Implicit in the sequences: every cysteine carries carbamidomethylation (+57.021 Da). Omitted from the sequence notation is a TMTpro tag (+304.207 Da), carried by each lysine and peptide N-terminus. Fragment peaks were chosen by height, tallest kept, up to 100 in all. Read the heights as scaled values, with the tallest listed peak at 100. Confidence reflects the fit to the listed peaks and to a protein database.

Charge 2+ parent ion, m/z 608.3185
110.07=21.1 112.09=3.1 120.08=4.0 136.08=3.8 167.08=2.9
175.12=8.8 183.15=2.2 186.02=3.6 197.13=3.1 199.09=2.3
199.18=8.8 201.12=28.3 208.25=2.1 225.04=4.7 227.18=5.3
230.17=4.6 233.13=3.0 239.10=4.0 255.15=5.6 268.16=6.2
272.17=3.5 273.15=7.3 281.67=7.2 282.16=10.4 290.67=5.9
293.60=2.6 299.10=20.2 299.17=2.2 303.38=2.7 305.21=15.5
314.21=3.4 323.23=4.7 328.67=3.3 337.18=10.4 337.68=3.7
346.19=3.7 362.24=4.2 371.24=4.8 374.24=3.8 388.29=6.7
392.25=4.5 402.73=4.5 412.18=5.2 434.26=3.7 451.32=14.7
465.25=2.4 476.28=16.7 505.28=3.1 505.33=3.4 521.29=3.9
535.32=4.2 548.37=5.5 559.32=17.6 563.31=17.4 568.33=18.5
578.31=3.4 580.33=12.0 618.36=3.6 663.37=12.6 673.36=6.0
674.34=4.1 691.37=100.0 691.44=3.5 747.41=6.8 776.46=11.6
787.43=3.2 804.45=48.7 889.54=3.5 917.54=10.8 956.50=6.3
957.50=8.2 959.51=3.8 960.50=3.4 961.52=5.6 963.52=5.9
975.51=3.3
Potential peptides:
1) GNSQLLLS[+79.9663]	firm
Modified residues: phosphorylation on S8; Chemical formula: C43[13C]7H88N11[15N]2O19P; Calculated mass: 1214.6233 Da; Precursor mass error: -0.7 ppm; From protein: 28S rRNA (cytosine(4447)-C(5))-methyltransferase (NOP2, P46087); Taxon: Homo sapiens; Measured neutral mass: 1214.622 Da; Order taken from the database: none
Fragment annotation:
- y1+, 186.02
- internal LL-CO, 199.18
- y2-H3PO4+, 201.12
- internal LL, 227.18
- y2+, 299.10
- tag ion, 305.21
- y3-H3PO4+, 314.21
- b1+, 362.24
- y3+, 412.18
- b2+, 476.28
- a3+, 535.32
- b3+, 563.31
- a4+, 663.37
- b4-H2O+, 673.36
- b4-NH3+, 674.34
- b4+, 691.37
- a5+, 776.46
- b5-NH3+, 787.43
- b5+, 804.45
- a6+, 889.54
- b6+, 917.54

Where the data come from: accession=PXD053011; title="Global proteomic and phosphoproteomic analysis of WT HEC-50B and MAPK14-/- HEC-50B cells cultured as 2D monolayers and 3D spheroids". The sample was obtained from Homo sapiens. Experimental condition: strain: HEC-50B; material: cells; time: 12 days culture; extract: phosphopeptides (Fe-NTA enrichment); mixed conditions: wild type and MAPK14 knockout, 2D monolayer and 3D spheroid; fraction: 1. The digest was prepared with trypsin. Which instrument and fragmentation? Orbitrap Exploris 480 and HCD.